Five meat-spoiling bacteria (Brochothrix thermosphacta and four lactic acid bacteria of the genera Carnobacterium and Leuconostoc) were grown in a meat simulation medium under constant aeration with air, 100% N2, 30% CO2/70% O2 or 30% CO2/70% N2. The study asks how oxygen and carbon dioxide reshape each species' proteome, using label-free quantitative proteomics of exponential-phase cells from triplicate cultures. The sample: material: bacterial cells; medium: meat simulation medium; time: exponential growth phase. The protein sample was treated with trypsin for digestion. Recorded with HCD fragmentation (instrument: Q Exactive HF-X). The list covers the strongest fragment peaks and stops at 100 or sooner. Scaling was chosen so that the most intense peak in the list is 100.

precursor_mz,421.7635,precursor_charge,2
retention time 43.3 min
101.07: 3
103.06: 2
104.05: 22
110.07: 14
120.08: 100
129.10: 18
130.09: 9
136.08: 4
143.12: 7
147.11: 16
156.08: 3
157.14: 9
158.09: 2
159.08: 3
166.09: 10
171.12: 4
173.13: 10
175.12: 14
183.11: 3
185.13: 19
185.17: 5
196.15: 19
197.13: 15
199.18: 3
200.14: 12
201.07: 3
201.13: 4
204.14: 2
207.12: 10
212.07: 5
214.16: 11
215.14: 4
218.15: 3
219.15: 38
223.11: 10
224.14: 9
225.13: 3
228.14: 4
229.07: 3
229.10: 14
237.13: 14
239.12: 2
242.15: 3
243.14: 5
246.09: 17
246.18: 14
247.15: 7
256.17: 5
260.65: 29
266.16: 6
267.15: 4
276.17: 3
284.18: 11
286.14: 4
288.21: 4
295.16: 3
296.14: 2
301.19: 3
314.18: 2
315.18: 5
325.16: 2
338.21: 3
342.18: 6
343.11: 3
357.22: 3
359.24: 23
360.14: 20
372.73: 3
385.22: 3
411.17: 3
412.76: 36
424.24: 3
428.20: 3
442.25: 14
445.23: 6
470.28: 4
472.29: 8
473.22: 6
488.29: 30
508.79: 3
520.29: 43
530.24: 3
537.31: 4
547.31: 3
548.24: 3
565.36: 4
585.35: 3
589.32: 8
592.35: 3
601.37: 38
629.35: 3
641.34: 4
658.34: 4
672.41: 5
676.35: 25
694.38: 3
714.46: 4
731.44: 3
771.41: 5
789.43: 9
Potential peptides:
  QLLEAIR, confident
Theoretical neutral mass: 841.5022 Da | Matched intensity: 21% | Bonds covered: 6 of 6 | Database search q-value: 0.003 | Observed mass: 841.512 Da | Order taken from the database: none
Ion assignments:
175.12,y1
288.21,y2
359.24,y3
488.29,y4
601.37,y5
301.19,y5^2
714.46,y6
242.15,b2
158.09,y1-NH3
470.28,y4-H2O
224.14,b2-H2O
225.13,b2-NH3
338.21,b3-NH3
537.31,b5-H2O
101.07,a1
214.16,a2
412.76,parent-H2O^2